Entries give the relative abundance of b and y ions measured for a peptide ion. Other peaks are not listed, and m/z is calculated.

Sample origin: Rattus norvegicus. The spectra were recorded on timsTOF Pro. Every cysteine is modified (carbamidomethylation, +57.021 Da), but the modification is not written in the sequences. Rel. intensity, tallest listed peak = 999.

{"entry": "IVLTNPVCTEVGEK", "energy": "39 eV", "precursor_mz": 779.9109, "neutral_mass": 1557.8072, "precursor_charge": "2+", "data": [[213.160, 289, "b_2"], [326.244, 999, "b_3"], [333.177, 681, "y_3"], [427.292, 953, "b_4"], [432.245, 225, "y_4"], [541.334, 549, "b_5"], [561.288, 156, "y_5"], [638.387, 254, "b_6"], [662.336, 196, "y_6"], [737.456, 110, "b_7"], [822.366, 485, "y_7"], [921.435, 410, "y_8"], [1018.487, 416, "y_9"], [1127.577, 75, "b_10"], [1132.530, 231, "y_10"], [1233.578, 404, "y_11"], [1346.662, 306, "y_12"], [1445.730, 69, "y_13"]]}

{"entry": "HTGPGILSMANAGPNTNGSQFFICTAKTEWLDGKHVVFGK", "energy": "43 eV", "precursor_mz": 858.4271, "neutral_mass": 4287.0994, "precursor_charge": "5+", "data": [[338.692, 956, "b_7++"], [351.203, 732, "y_3"], [382.208, 844, "b_8++"], [436.261, 612, "y_8++"], [450.210, 689, "b_5"], [450.271, 947, "y_4"], [549.340, 396, "y_5"], [563.294, 801, "b_6"], [575.787, 999, "b_12++"], [676.378, 698, "b_7"], [686.398, 517, "y_6"], [758.401, 594, "y_13++"], [763.410, 405, "b_8"], [857.967, 405, "y_15++"], [871.515, 353, "y_8"], [894.450, 456, "b_9"], [908.491, 879, "y_16++"], [953.447, 517, "b_20++"], [965.487, 577, "b_10"], [986.542, 603, "y_9"], [988.507, 86, "y_17++"], [1026.981, 655, "b_21++"], [1045.049, 655, "y_18++"], [1079.530, 508, "b_11"], [1099.626, 95, "y_10"], [1118.583, 586, "y_19++"], [1150.567, 456, "b_12"], [1192.117, 379, "y_20++"], [1207.589, 344, "b_13"], [1256.146, 155, "y_21++"], [1328.173, 663, "y_23++"], [1414.748, 276, "y_12"], [1690.797, 77, "b_18"]]}

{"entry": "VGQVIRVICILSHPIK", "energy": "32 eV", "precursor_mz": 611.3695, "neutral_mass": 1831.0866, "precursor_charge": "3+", "data": [[357.250, 280, "y_3"], [513.300, 98, "b_9++"], [581.341, 300, "y_5"], [653.409, 510, "b_6"], [668.400, 810, "y_11++"], [694.425, 328, "y_6"], [724.942, 307, "y_12++"], [774.476, 685, "y_13++"], [807.509, 468, "y_7"], [865.562, 587, "b_8"], [867.016, 999, "y_15++"], [967.539, 370, "y_8"]]}

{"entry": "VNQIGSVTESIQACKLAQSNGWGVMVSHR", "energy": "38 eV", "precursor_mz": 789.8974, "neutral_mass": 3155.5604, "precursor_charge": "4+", "data": [[342.177, 896, "b_3"], [455.261, 206, "b_4"], [498.278, 566, "y_4"], [599.315, 505, "b_6"], [629.319, 330, "y_5"], [698.383, 412, "b_7"], [728.387, 762, "y_6"], [785.409, 700, "y_7"], [971.488, 546, "y_8"], [1014.996, 505, "y_18++"], [1093.547, 649, "b_21++"], [1179.576, 453, "y_21++"], [1230.100, 999, "y_22++"], [1351.661, 659, "y_25++"]]}

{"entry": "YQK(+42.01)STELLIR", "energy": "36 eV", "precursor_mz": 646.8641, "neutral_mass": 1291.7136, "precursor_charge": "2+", "data": [[288.203, 110, "y_2"], [292.129, 205, "b_2"], [401.287, 111, "y_3"], [462.235, 289, "b_3"], [514.371, 135, "y_4"], [549.267, 33, "b_4"], [643.414, 140, "y_5"], [650.314, 22, "b_5"], [744.461, 321, "y_6"], [779.357, 44, "b_6"], [831.493, 999, "y_7"], [892.441, 39, "b_7"], [1001.599, 540, "y_8"], [1005.525, 22, "b_8"], [1118.609, 19, "b_9"], [1129.658, 42, "y_9"]]}

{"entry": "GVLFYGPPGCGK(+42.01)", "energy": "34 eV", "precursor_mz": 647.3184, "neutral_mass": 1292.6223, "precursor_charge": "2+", "data": [[246.145, 475, "y_2"], [270.181, 335, "b_3"], [406.175, 999, "y_3"], [417.250, 360, "b_4"], [463.197, 542, "y_4"], [560.250, 767, "y_5"], [580.313, 329, "b_5"], [637.334, 432, "b_6"], [657.302, 847, "y_6"], [714.324, 993, "y_7"], [734.387, 61, "b_7"], [831.440, 256, "b_8"], [877.387, 347, "y_8"], [1024.456, 195, "y_9"], [1105.514, 286, "b_11"]]}